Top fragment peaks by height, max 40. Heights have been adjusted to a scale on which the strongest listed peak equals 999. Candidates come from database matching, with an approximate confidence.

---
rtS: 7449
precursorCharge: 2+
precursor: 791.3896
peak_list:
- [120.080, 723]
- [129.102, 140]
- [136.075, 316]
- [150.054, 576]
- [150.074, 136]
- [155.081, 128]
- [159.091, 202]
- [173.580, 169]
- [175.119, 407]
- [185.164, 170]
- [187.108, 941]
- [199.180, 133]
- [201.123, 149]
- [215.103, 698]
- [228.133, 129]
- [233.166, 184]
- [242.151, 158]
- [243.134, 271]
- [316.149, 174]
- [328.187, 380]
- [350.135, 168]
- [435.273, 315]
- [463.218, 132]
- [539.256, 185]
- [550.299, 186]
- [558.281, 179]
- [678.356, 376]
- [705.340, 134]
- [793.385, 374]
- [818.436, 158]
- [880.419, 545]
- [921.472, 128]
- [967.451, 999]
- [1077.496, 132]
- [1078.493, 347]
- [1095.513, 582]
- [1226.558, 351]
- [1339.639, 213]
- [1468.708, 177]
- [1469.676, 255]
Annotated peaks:
* 175.119 = y1 +R
* 435.273 = y3 +FL
* 550.299 = y4 +D
* 678.356 = y5 +Q
* 793.385 = y6 +D
* 880.419 = y7 +S
* 967.451 = y8 +S
* 1095.513 = y9 +Q
* 1226.558 = y10 +M
* 1339.639 = y11 +L
* 243.134 = b2 +IE
* 1077.496 = y9-H2O
* 1078.493 = y9-NH3
* 539.256 = y9-H2O++
* 120.080 = imm(F)
Best match: IELMQSSDQDFLR [highly likely]
Modifications: none | Molecular formula: C67H108N18O24S | Theoretical neutral mass: 1580.7505 Da | Mass error: +9.0 ppm | Matched intensity: 50% | Backbone bonds with an ion: 10 of 12 | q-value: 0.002 | From protein: Unconventional myosin-If (Myo1f, P70248) | Protein positions: 529-541 | Measured neutral mass: 1580.765 Da | Residues the ladder does not order: I1-E2, F11-L12

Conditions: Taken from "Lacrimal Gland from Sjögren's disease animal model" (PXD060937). The sample was sourced from Mus musculus. The sample: material: lacrimal gland; strain: NOR/LtJ (NOD-derived); health: Sjögren's disease model (dry eye); time: 38 weeks of age; extract: urea lysate, S-Trap tryptic digest. enzyme=trypsin. Fragmentation: HCD; instrument: Orbitrap Fusion ETD.